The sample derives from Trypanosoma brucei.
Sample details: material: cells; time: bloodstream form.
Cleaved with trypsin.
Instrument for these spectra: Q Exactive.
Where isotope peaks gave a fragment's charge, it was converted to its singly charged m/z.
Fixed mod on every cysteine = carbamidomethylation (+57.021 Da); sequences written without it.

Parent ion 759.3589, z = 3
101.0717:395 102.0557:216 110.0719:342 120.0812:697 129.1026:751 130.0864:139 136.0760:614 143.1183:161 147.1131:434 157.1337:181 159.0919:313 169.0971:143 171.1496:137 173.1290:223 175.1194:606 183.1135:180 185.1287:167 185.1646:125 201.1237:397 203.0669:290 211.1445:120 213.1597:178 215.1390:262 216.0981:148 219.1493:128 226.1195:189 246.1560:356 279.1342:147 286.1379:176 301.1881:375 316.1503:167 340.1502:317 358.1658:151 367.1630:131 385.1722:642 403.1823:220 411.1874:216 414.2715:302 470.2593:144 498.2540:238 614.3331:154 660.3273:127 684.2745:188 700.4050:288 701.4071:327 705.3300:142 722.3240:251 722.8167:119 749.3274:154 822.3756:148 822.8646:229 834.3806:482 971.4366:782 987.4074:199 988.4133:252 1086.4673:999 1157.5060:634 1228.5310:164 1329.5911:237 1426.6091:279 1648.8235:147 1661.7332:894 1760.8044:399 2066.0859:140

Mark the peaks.
102.0557 immonium E; 110.0719 immonium H; 120.0812 immonium F; 173.1290 int LS-CO; 175.1194 y1; 183.1135 int LS-H2O; 185.1646 int LV-CO; 201.1237 int LS; 203.0669 b2; 213.1597 int LV; 216.0981 int NT; 246.1560 y2; 316.1503 b3; 385.1722 b4-H2O; 403.1823 b4; 498.2540 b5-H2O; 705.3300 y6; 722.3240 y13++; 749.3274 y14-NH3++; 822.3756 y15-H2O++; 822.8646 y15-NH3++; 834.3806 y7; 971.4366 y8; 1086.4673 y9; 1157.5060 y10; 1228.5310 y11; 1329.5911 y12; 1426.6091 y13-NH3; 1661.7332 y15; 1760.8044 y16

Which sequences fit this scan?
SDLSLVFANTAAN(deam)HECGLEAR (prob. 99%)

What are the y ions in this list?
y1, y2, y6, y7, y8, y9, y10, y11, y12, y13, y15 and y16.